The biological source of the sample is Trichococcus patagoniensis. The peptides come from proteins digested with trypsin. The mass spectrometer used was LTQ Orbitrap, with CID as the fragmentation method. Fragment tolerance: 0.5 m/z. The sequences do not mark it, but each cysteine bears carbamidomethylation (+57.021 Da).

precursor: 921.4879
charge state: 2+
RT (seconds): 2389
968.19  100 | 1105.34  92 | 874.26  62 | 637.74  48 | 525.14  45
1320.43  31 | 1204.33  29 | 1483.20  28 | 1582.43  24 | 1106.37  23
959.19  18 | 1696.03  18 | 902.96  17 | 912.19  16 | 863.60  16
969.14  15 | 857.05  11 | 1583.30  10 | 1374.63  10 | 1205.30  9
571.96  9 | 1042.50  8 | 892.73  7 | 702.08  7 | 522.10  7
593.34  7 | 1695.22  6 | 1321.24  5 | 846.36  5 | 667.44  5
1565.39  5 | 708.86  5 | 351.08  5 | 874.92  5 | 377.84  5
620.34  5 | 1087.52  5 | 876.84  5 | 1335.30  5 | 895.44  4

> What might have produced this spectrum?
(-17.03)-QIENGLVHPAYDYVLK
How sure: 90%

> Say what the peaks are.
ion	m/z
y4	522.10
y8	968.19
y9	1105.34
y10	1204.33
y12	1374.63
b5	525.14
b8	874.26
b10	1042.50
b12	1320.43
b13	1483.20
b14	1582.43
y9-H2O	1087.52
b14-NH3	1565.39
a8	846.36
y15-H2O(2+) or b8-NH3	857.05
parent-H2O(2+)	912.19
y8 M+1	969.14
y9 M+1	1106.37
b12 M+1	1321.24
b14 M+1	1583.30

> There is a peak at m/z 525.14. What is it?
That's b5 at m/z 525.14, in other words the first 5 residues (QIENG), charge 1+.

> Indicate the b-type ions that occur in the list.
b5, b8, b10, b12, b13 and b14.

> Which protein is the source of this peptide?
Glycine--tRNA ligase alpha subunit (glyQ, A0A2T5IKB3), residues 227 to 242.